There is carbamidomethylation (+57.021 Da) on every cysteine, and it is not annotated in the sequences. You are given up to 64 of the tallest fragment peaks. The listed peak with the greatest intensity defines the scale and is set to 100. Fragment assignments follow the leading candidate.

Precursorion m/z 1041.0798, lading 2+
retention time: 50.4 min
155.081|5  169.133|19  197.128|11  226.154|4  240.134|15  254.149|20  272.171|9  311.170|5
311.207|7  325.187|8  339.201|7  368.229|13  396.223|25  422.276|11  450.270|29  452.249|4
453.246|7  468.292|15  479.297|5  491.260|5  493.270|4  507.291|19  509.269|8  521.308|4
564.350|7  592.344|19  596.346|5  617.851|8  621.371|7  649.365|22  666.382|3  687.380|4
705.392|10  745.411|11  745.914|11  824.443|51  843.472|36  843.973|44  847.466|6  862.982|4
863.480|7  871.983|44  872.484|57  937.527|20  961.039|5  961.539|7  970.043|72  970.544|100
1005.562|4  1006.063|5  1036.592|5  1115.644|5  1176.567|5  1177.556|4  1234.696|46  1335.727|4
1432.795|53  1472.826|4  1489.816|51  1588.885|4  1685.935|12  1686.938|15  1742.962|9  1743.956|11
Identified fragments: y20++ 13C = 970.544 | y20++ = 970.043 | y18++ 13C = 872.484 | y14 = 1432.795 | y8 = 824.443 | y15 = 1489.816 | y12 = 1234.696 | y18++ = 871.983 | y17++ 13C = 843.973 | y17++ = 843.472 | internal PVGPV = 450.270 | b5 = 396.223 | b8 = 649.365 | internal PVG = 254.149 | y9 = 937.527 | b7 = 592.344 | internal PVGPVG = 507.291 | internal PV-CO = 169.133 | b3 = 240.134 | y4 = 468.292 | y17 13C = 1686.938 | a5 = 368.229 | y17 = 1685.935 | y18 13C = 1743.956 | internal PV = 197.128 | y15++ 13C = 745.914 | y15++ = 745.411 | y2 = 272.171 | y18 = 1742.962 | y12++ = 617.851 | internal APVG = 325.187 | y20-H2O++ 13C = 961.539 | a4 = 311.207 | a8 = 621.371 | y18-H2O++ 13C = 863.480 | b4 = 339.201 | a7 = 564.350 | b10 = 847.466 | y10 = 1036.592 | y6 = 596.346 | y21++ 13C = 1006.063 | internal GP = 155.081 | y20-H2O++ = 961.039 | internal GPVG = 311.170 | y16 = 1588.885 | internal PVGPT = 452.249 | b6 = 493.270 | y18-H2O++ = 862.982 | y21++ = 1005.562
Assignment: AAPVGPVGPTPTVLPMGAPVPR
Chance of being right: 99%
Mods: none; Formula: C95H157N25O25S; Calculated mass: 2080.1503 Da; Error: -2.5 ppm; Cleavages seen: 15 of 21; Protein: Splicing factor 3B subunit 2 (SF3B2, Q13435); Order not fixed by the main ion series: P9-T10, P11-T12, P15-M16, G17-A18, P19-V20, P21-R22

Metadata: Derived from Homo sapiens. Precursor fragmentation: HCD.